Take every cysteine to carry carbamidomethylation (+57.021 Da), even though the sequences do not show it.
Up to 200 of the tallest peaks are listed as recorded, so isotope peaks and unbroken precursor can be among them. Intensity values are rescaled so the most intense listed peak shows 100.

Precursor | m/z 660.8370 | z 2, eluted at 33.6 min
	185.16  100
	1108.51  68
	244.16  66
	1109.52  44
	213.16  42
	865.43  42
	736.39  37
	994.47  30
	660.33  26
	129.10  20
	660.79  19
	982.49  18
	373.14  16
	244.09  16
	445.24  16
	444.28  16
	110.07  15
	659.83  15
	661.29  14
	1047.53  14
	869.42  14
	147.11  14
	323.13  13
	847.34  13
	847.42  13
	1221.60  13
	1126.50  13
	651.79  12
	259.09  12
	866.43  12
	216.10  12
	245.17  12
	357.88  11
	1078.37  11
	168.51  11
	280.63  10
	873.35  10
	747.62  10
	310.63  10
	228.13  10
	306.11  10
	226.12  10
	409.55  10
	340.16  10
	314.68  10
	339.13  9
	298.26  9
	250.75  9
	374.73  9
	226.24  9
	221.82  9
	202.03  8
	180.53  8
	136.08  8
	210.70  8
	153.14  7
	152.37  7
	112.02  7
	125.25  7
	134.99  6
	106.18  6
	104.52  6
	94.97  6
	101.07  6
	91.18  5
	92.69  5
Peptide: VLNEEYESLPK [0.99]
Mods: none
Calculated mass: 1319.6609 Da
Matched intensity: 56%
Bond coverage: 8 of 10
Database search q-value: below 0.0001
Neutral mass: 1319.659 Da
Residues whose order the peaks leave open: Y6-E7, S8-L9
Ions assigned: y1-H2O at 129.10, Imm-Y at 136.08, y1 at 147.11, a2 at 185.16, b2 at 213.16, int(NE-CO) at 216.10, int(LN) at 228.13, int(NE) at 244.09, y2 at 244.16, y2 13C at 245.17, int(EE) at 259.09, int(NEE) at 373.14, y4 at 444.28, y6 at 736.39, y7-H2O at 847.42, y7 at 865.43, y7 13C at 866.43, y8 at 994.47, y9 at 1108.51, y9 13C at 1109.52, y10 at 1221.60
Likely co-fragmented peptide: NPQLYNFPNSK (2+, m/z 661.33): b3 at 340.16, y4 at 445.24, y7 at 869.42, y8 at 982.49

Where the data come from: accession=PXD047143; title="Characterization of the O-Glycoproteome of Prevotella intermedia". Sample from Prevotella intermedia ATCC 25611 = DSM 20706. Sample details: strain: ATCC 25611. Digest: trypsin. MS instrument: Orbitrap Fusion Lumos.